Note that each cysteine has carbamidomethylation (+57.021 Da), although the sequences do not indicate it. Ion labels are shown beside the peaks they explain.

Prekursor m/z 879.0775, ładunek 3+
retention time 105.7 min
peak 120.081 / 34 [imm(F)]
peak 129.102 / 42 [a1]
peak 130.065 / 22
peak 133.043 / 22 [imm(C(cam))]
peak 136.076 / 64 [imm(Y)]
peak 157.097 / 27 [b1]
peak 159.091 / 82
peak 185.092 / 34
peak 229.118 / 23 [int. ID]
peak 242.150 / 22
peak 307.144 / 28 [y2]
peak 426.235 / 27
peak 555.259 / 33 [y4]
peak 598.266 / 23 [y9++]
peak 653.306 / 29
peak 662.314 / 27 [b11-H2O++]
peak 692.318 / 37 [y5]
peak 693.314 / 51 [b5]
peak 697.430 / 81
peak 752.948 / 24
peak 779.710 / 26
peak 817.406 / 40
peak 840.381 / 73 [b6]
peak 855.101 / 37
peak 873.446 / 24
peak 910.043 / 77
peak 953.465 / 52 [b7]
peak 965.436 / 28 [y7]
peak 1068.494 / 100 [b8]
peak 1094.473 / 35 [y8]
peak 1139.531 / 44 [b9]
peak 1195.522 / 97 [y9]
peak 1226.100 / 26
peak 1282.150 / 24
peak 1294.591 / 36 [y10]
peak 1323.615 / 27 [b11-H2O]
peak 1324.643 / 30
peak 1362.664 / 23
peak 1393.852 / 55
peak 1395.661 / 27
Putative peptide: (carb)-ICRGYFIDATTVTECLHTFCK
Confidence in the match: strong
PTMs: carbamylation on the N-terminus
Chemical formula: C114H175N31O35S3
Precursor mass error: +2.9 ppm
Explained intensity: 56%
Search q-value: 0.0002
Source protein: Polycomb group RING finger protein 3 (LOC113499716, A0A7E5W787)
Protein positions: 20-40
Organism: Trichoplusia ni
Precursor neutral mass: 2634.211 Da
Residues whose order the peaks leave open: C2-Y5, C15-L16, T18-F19, C20-K21

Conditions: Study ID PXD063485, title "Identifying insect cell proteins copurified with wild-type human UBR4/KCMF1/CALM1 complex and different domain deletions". Species of origin: Trichoplusia ni. Sample details: strain: High Five cells; material: purified recombinant human UBR4/KCMF1/CALM1 complex with copurified insect proteins; extract: HisTrap affinity and size-exclusion purification. Protein cleavage by trypsin. Instrument: Orbitrap Exploris 480; fragmentation: HCD.